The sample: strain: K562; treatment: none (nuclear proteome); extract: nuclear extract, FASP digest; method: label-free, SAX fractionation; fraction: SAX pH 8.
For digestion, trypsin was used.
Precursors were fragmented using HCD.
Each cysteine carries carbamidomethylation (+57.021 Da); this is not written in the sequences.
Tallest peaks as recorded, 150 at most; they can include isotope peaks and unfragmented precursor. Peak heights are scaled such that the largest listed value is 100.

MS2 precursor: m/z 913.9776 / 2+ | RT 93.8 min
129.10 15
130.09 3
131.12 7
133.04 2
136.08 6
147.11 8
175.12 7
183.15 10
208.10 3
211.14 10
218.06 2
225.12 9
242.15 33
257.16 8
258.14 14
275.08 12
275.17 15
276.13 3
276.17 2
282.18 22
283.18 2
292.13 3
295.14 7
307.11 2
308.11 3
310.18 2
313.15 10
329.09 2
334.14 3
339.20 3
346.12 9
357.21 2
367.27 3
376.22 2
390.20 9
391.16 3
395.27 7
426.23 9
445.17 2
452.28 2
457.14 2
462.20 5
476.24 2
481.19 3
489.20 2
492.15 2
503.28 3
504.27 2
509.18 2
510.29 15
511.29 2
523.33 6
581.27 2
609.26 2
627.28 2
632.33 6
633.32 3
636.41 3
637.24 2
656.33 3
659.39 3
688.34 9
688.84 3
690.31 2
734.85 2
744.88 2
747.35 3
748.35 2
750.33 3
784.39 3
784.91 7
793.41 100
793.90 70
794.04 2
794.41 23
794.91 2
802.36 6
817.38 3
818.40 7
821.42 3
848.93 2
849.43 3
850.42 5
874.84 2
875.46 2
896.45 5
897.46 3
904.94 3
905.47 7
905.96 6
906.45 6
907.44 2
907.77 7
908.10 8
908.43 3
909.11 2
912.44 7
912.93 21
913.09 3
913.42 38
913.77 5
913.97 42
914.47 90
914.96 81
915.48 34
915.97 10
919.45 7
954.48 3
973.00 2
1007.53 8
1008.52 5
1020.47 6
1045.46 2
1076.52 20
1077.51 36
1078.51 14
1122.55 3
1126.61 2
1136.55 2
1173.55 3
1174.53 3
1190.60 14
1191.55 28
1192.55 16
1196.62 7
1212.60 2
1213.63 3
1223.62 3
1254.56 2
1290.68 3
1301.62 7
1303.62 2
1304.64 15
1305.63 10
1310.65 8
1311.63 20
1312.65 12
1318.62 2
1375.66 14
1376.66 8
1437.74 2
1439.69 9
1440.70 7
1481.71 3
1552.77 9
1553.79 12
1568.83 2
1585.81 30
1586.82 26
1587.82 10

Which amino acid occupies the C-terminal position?
K, lysine.

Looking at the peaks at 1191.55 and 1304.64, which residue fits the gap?
Taking the difference yields 113.09, in agreement with leucine or isoleucine (L/I), residue mass 113.08.

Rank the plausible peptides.
IQPLAIDGGSKDEIDQK [99%]

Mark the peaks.
129.10 y_1-H2O | 130.09 y_1-NH3 | 147.11 y_1 | 183.15 int. PL-CO | 211.14 int. PL | 225.12 b_2-NH3 | 242.15 b_2 | 257.16 y_2-H2O | 258.14 y_2-NH3 | 275.17 y_2 | 276.17 y_2 isotope | 282.18 int. PLA | 283.18 int. PLA isotope | 339.20 b_3 | 390.20 y_3 | 395.27 int. PLAI | 452.28 b_4 | 503.28 y_4 | 510.29 int. PLAID | 511.29 int. PLAID isotope | 523.33 b_5 | 632.33 y_5 | 636.41 b_6 | 688.34 y_13²⁺ | 688.84 y_13²⁺ isotope | 744.88 y_14²⁺ | 747.35 y_6 | 748.35 y_6 isotope | 784.39 y_15-H2O²⁺ | 784.91 y_15-NH3²⁺ | 793.41 y_15²⁺ | 793.90 y_15²⁺ isotope | 794.41 y_15²⁺ 2nd isotope | 794.91 y_15²⁺ 3rd isotope | 848.93 y_16-NH3²⁺ | 849.43 y_16-NH3²⁺ isotope | 875.46 y_7 | 905.47 p-NH3²⁺ | 1076.52 y_10 | 1173.55 y_11-H2O | 1174.53 y_11-NH3 | 1191.55 y_11 | 1192.55 y_11 isotope | 1304.64 y_12 | 1305.63 y_12 isotope | 1375.66 y_13 | 1376.66 y_13 isotope | 1437.74 b_14 | 1552.77 b_15 | 1585.81 y_15 | 1586.82 y_15 isotope | 1587.82 y_15 2nd isotope
Probably mixed in: CGGAYQIGTTANEDLEK (2+, m/z 913.91): 218.06 b_2 | 275.08 b_3 | 346.12 b_4 | 509.18 b_5 | 637.24 b_6 | 1077.51 y_10 | 1190.60 y_11 | 1481.71 y_13